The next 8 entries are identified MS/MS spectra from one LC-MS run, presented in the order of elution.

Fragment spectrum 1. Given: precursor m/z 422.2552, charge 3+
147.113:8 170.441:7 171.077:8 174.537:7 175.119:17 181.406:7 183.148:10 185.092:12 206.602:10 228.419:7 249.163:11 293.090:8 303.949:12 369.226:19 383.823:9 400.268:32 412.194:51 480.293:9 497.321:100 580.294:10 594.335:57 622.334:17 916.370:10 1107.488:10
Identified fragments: y1 (175.119), y3 (400.268), b5 (497.321), b5++ (249.163), b5-NH3 (480.293), b6-H2O (594.335)
Peptide call: LRGLGDRPKPR
Estimated confidence: 90%
Modified residues: none
Formula: C54H97N21O14
Calculated monoisotopic mass: 1263.7524 Da
Precursor error: -6.8 ppm
Organism: Homo sapiens
Residues the ladder does not order: L1-G5, D6-P8, K9-P10

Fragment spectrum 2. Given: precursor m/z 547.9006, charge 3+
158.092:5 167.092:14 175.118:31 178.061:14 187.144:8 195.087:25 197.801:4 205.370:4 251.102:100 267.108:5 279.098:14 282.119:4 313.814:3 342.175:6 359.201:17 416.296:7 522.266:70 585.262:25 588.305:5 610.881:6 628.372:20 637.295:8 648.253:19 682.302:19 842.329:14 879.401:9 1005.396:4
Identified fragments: y1 (175.118), y3 (359.201), y4 (522.266), y5 (637.295), y10++ (585.262), y12++ (682.302), b2 (279.098), b9 (1005.396), y1-NH3 (158.092), y3-NH3 (342.175), a2 (251.102), int. GH-CO (167.092), int. GH (195.087), int. GHS (282.119)
Peptide call: DYGHSSSRDDYPSR
Estimated confidence: 90%
Modified residues: none
Formula: C67H96N22O27
Calculated monoisotopic mass: 1640.6815 Da
Precursor error: -0.9 ppm
Residues the ladder does not order: D1-Y2, G3-H4, S5-D9, P12-S13

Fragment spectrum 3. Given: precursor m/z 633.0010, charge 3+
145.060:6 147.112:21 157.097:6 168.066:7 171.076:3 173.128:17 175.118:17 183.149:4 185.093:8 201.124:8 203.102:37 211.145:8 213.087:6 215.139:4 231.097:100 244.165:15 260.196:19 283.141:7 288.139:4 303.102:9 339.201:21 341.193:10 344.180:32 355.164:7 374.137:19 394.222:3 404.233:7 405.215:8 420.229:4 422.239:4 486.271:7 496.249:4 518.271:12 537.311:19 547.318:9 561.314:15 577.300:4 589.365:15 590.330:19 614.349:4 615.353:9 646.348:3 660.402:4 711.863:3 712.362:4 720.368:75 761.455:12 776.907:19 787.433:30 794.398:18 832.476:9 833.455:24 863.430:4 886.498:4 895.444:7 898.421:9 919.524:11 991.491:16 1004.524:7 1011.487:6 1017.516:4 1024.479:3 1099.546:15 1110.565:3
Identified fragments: y1 (175.118), y5 (537.311), y7 (794.398), y10 (1099.546), y13++ (720.368), y14++ (776.907), y15++ (833.455), b2 (231.097), b3 (344.180), y13-NH3++ (711.863), b2-H2O (213.087), a2 (203.102), int. PS-CO (157.097), int. LP-CO (183.149), int. PS (185.093), int. LP (211.145), int. PSR (341.193), y13-NH3++ iso1 (712.362)
Peptide call: TELLPSRPHAPC[+57.0215]PPAPR at M+1
Estimated confidence: 90%
Modified residues: carbamidomethylation on C12
Formula: C83H134N26O23S
Calculated monoisotopic mass: 1894.9836 Da
Residues the ladder does not order: T1-E2, P5-R7, P8-A10, P11-C12, P13-P16

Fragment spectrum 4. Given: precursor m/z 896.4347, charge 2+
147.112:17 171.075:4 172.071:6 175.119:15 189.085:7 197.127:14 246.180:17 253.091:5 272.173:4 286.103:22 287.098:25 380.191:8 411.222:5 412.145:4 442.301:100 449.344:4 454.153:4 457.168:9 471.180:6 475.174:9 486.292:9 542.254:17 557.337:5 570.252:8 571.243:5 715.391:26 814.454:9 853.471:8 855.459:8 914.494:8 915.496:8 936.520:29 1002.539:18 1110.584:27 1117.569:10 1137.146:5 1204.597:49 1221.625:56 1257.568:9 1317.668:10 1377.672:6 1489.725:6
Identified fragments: y1 (147.112), y2 (246.180), y4 (442.301), y5 (557.337), y7 (715.391), y8 (814.454), y9 (915.496), y10 (1002.539), y11 (1117.569), y12 (1204.597), y13 (1317.668), y15 (1489.725), b2 (189.085), b5 (475.174), b2-H2O (171.075), b3-NH3 (286.103), b5-H2O (457.168), b6-H2O (570.252), b6-NH3 (571.243), int. NG (172.071), int. PV (197.127), int. NGD (287.098), int. DPVV (411.222)
Peptide call: TSNGDLSDSTVSADPVVK
Estimated confidence: 99%
Modified residues: none
Formula: C73H122N20O32
Calculated monoisotopic mass: 1790.8534 Da
Precursor error: +0.8 ppm
Organism: Homo sapiens
Residues the ladder does not order: T1-S2, G4-D5, S12-A13, P15-V16

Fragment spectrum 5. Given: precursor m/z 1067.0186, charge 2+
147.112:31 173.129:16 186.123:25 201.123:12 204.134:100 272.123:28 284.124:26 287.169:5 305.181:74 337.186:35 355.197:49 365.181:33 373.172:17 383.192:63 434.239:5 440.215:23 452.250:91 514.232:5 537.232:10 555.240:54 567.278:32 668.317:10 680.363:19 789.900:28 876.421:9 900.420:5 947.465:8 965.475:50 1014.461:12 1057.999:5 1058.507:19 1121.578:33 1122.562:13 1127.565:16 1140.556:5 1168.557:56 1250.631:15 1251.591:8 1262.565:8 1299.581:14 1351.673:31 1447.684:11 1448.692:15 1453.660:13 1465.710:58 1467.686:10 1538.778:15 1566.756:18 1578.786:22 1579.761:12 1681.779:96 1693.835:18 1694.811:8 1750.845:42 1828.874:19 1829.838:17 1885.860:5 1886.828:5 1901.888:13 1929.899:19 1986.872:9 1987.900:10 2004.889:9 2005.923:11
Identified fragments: y1 (147.112), y2 (204.134), y3 (305.181), y4 (452.250), y5 (567.278), y6 (680.363), y9 (965.475), y10 (1121.578), y12 (1351.673), y13 (1465.710), y14 (1578.786), y14++ (789.900), y15 (1693.835), y16 (1750.845), b3 (284.124), b4 (383.192), b5 (440.215), b6 (555.240), b7 (668.317), b11 (1168.557), b14 (1453.660), b15 (1566.756), b16 (1681.779), b18 (1929.899), y2-H2O (186.123), y3-H2O (287.169), y4-H2O (434.239), y9-H2O (947.465), y13-H2O (1447.684), y13-NH3 (1448.692), b4-H2O (365.181), b6-H2O (537.232), a4 (355.197), a11 (1140.556), parent-NH3++ (1058.507), int. TV-CO (173.129), int. TV (201.123), int. VGD (272.123), int. TVGD (373.172), int. PGMLD (514.232)
Peptide call: [-17.0265]-QATVGDINTERPGMLDFTGK
Estimated confidence: 99%
Modified residues: cyclisation to pyroglutamate on the N-terminus
Formula: C91H145N25O32S
Calculated monoisotopic mass: 2132.0208 Da
Precursor error: +0.9 ppm
Organism: Homo sapiens
Residues the ladder does not order: Q1-T3, T9-E10, P12-M14

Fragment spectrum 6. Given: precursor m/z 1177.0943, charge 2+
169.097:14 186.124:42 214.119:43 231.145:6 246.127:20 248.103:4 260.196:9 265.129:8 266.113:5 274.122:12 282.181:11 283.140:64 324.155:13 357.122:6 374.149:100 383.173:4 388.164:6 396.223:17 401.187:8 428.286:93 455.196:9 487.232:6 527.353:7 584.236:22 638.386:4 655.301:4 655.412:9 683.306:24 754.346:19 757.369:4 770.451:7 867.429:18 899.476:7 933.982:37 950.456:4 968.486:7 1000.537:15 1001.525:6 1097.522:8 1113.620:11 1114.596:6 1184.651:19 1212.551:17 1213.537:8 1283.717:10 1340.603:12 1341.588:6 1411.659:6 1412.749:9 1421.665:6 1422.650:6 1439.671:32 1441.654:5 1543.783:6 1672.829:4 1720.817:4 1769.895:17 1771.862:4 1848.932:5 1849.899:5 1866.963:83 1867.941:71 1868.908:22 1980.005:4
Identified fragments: y2 (260.196), y4 (428.286), y5 (527.353), y6 (655.412), y7 (770.451), y8 (899.476), y9 (1000.537), y10 (1113.620), y11 (1184.651), y12 (1283.717), y13 (1412.749), y14 (1543.783), y15 (1672.829), y16 (1769.895), y17 (1866.963), y17++ (933.982), y18 (1980.005), b2 (214.119), b3 (374.149), b4 (487.232), y6-NH3 (638.386), y17-H2O (1848.932), y17-NH3 (1849.899), b3-NH3 (357.122), a2 (186.124), int. PA (169.097), int. C[+57.0215]L-CO (246.127), int. C[+57.0215]L (274.122), int. PAL (282.181), int. PPE (324.155), int. QVPA (396.223), int. PPEM (455.196), int. PPEME (584.236), int. PPEMEV (683.306)
Peptide call: NVC[+57.0215]LPPEMEVALTEDQVPALK
Estimated confidence: 99%
Modified residues: carbamidomethylation on C3
Formula: C102H169N25O34S2
Calculated monoisotopic mass: 2352.1705 Da
Precursor error: +1.5 ppm
Organism: Homo sapiens
Residues the ladder does not order: N1-V2, P18-A19, L20-K21

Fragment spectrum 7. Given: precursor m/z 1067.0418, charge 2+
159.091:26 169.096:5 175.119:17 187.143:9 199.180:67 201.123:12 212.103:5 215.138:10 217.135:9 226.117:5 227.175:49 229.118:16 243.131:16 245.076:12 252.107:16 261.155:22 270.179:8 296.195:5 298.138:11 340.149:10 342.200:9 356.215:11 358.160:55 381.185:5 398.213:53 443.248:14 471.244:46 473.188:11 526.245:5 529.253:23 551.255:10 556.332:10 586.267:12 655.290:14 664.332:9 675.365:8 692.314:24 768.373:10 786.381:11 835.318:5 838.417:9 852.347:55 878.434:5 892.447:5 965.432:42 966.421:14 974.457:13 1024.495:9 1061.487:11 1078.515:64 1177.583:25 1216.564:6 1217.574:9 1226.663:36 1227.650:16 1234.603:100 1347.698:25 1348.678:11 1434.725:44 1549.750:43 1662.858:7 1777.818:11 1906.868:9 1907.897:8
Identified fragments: y2 (261.155), y3 (398.213), y4 (529.253), y5 (692.314), y6 (852.347), y7 (965.432), y8 (1078.515), y9 (1177.583), y10 (1234.603), y11 (1347.698), y12 (1434.725), y13 (1549.750), b2 (227.175), b3 (356.215), b4 (471.244), b7 (786.381), y3-NH3 (381.185), y6-NH3 (835.318), y8-NH3 (1061.487), y10-NH3 (1217.574), b7-H2O (768.373), a2 (199.180), a4 (443.248), int. SL (201.123), int. LE-CO (215.138), int. DL (229.118), int. LE (243.131), int. ED (245.076), int. HN (252.107), int. LGV (270.179), int. LED-H2O (340.149), int. LED (358.160), int. EDLD (473.188)
Peptide call: ILEDLDSLGVLIC[+57.0215]YMHNK
Estimated confidence: 99%
Modified residues: carbamidomethylation on C13
Formula: C94H153N23O29S2
Calculated monoisotopic mass: 2132.0646 Da
Precursor error: +2.1 ppm
Organism: Homo sapiens
Residues the ladder does not order: N17-K18

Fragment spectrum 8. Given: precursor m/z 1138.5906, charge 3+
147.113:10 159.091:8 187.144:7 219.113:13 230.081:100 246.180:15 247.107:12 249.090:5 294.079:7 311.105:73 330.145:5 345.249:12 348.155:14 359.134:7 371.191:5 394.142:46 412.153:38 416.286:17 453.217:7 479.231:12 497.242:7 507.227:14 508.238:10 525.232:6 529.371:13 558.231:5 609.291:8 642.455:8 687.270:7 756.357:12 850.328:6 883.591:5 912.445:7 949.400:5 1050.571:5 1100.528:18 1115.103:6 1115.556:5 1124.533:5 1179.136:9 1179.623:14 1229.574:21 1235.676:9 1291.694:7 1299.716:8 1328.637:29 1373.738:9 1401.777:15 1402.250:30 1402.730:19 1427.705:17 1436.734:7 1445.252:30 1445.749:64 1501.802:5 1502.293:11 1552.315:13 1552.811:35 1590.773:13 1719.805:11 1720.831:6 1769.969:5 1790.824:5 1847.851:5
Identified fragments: y1 (147.113), y2 (246.180), y3 (345.249), y4 (416.286), y5 (529.371), y6 (642.455), y8 (883.591), y21++ (1179.136), y22++ (1235.676), y23++ (1299.716), y26++ (1445.252), y27++ (1501.802), y28++ (1552.315), b2 (311.105), b3 (412.153), b4 (525.232), y26-NH3++ (1436.734), b2-CH4SO (247.107), b3-CH4SO (348.155), b3-H2O (394.142), b4-H2O (507.227), a4 (497.242), int. QIE (371.191), y26++ iso1 (1445.749), y27++ iso1 (1502.293), y28++ iso1 (1552.811)
Peptide call: YM[+15.9949]TISGFQIEETIDRETSGNLEQLLLAVVK
Estimated confidence: 90%
Modified residues: oxidation on M2
Formula: C150H245N37O51S
Calculated monoisotopic mass: 3412.7436 Da
Precursor error: +1.9 ppm
Organism: Homo sapiens
Residues the ladder does not order: Y1-M2, S5-F7, E10-E22, Q23-L24

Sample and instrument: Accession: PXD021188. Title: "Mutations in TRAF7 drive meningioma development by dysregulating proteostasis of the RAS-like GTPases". Sample organism: Homo sapiens. Tryptic digests of meningeal cells; about 3 µg peptides on an Ultimate 3000 RSLCnano with in-house C18 column and 140 min gradient, coupled to a Q Exactive HF; data-dependent top-16 acquisition, positive mode, HCD. The sample: material: primary meningeal cells; extract: tryptic digest, total proteome. Cleavage enzyme: trypsin. The peptides were measured on Q Exactive HF.